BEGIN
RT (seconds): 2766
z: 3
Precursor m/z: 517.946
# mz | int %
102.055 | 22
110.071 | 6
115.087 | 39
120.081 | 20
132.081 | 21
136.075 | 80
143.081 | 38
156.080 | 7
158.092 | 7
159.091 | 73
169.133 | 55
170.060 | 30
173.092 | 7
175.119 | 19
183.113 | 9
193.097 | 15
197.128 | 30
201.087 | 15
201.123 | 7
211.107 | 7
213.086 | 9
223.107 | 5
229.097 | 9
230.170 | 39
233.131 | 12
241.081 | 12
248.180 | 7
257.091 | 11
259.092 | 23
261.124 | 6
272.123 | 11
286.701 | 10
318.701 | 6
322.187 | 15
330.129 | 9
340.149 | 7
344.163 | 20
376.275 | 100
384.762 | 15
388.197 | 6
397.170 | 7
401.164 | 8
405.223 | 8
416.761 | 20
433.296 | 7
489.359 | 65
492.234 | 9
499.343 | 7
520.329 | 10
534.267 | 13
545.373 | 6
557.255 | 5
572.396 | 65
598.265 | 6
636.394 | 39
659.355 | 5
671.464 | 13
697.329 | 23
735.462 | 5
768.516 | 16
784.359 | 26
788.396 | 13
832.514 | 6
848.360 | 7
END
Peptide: AAEEVGYPVM[Oxidation]IK[TMT6plex]
P(correct): 99%
Alternative assignments: none
PTMs: oxidation on M10 and a TMT 6/10/11-plex tag on K12 | Chemical formula: C67[13C]4H115N14[15N]O21S | Bond coverage: 9 of 11 | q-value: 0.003 | Observed mass: 1550.816 Da | Stretches of unproven order: V5-G6
Peak labels: 102.06 (imm E), 115.09 (a2), 136.08 (imm Y), 143.08 (b2), 230.17 (cleaved tag), 272.12 (b3), 286.70 (y3-CH4SO(2+)), 318.70 (y3(2+)), 330.13 (internal AEE), 344.16 (internal PVM[Oxidation]), 376.28 (y1), 384.76 (y5-CH4SO(2+)), 401.16 (b4), 416.76 (y5(2+)), 489.36 (y2), 557.26 (b6), 572.40 (y3-CH4SO), 636.39 (y3), 671.46 (y4-CH4SO), 735.46 (y4), 768.52 (y5-CH4SO), 832.51 (y5)

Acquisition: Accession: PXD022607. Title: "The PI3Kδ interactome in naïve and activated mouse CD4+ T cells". Taxonomy: Mus musculus. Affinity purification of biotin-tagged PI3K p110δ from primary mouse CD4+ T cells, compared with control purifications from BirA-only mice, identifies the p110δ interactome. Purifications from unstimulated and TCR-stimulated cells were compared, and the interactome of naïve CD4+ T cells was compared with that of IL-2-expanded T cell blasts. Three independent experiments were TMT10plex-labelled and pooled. Conditions of this sample: material: CD4+ T cell blasts; extract: streptavidin affinity purification; mixed: p110δ-AviTag vs control pull-down, unstimulated vs TCR-stimulated. The peptides come from proteins digested with trypsin. Measured on Q Exactive Plus (HCD).